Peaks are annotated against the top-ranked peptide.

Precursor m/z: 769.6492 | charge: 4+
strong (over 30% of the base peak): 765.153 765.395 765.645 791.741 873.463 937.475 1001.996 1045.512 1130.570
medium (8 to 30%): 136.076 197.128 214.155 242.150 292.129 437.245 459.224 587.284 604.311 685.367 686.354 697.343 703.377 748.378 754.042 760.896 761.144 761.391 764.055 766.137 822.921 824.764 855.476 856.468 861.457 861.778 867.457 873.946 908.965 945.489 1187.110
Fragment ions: 822.921 [y13²⁺], 908.965 [y15²⁺ +AT], 937.475 [y16²⁺ +G], 1001.996 [y17²⁺ +E], 1045.512 [y18²⁺ +S], 697.343 [y18³⁺], 1130.570 [y20²⁺ +GL], 754.042 [y20³⁺], 1187.110 [y21²⁺ +L], 791.741 [y21³⁺], 824.764 [y22³⁺ +V], 867.457 [y23³⁺ +Q], 945.489 [y25³⁺ +AY], 242.150 [b2 +QL], 604.311 [b5 +AYQ], 703.377 [b6 +V], 459.224 [b4-NH3], 587.284 [b5-NH3], 685.367 [b6-H2O], 686.354 [b6-NH3], 855.476 [b8-H2O], 214.155 [a2], 765.153 [precursor-H2O⁴⁺], 765.395 [precursor-NH3⁴⁺], 292.129 [YQ internal], 136.076 [immonium Y], 765.645 [precursor-NH3⁴⁺ M+1]
Putative IDs:
- QLAYQVLGLSEGATNEEIHRSYQELVK	fairly confident
Mods: none | Molecular formula: C135H215N37O45 | Precursor mass error: +0.1 ppm | Intensity explained: 79% | Bond coverage: 10 of 26 | Stretches of unproven order: Q1-L2, A3-Y4, G8-L9, A13-T14, N15-K27

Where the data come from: Experimental condition: run type: standard. Fragmentation type: HCD. No biological sample was used; the peptides were synthesised.